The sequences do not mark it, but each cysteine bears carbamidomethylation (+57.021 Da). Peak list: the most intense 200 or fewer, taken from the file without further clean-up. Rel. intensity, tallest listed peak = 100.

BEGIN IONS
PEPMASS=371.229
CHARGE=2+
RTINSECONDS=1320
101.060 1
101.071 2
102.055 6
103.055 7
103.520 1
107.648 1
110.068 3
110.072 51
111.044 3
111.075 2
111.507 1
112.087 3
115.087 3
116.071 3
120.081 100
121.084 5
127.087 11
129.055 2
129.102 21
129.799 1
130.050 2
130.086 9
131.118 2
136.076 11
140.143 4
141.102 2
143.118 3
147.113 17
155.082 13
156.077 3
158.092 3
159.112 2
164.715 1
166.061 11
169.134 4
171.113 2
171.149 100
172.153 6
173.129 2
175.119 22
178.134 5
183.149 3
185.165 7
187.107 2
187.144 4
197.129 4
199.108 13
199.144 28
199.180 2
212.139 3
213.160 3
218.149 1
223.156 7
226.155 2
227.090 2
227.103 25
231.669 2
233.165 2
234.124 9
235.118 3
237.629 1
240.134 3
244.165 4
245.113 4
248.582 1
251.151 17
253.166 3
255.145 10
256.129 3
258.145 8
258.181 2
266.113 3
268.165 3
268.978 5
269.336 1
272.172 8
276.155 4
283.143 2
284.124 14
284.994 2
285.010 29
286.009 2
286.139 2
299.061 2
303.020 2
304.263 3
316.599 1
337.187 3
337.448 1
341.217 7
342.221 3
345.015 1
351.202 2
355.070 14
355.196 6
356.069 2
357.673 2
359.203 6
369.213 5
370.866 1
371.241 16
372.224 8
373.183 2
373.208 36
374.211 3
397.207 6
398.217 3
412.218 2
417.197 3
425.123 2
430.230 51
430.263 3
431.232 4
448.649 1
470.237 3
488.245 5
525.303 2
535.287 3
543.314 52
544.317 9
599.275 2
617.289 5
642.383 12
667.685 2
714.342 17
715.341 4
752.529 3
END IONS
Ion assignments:
102.055 → imm(E)
129.102 → y1-H2O
130.086 → y1-NH3
147.113 → y1
171.149 → a2
172.153 → a2 isotope
199.144 → b2
258.145 → y2-H2O
266.113 → int. GPE-H2O
268.165 → int. LGP
276.155 → y2
284.124 → int. GPE
355.196 → y3-H2O
373.208 → y3
374.211 → y3 isotope
397.207 → int. LGPE
412.218 → y4-H2O
430.230 → y4
431.232 → y4 isotope
525.303 → y5-H2O
543.314 → y5
544.317 → y5 isotope
642.383 → y6
First choice: VVLGPEK - 0.99
Theoretical neutral mass: 740.4432 Da | Backbone bonds with an ion: 6 of 6 | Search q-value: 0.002 | Observed mass: 740.443 Da

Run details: The sample originates from Macrostomum lignano. The sample: strain: DV1. The sample was digested using trypsin. The spectra come from Q Exactive, and fragmentation was by HCD.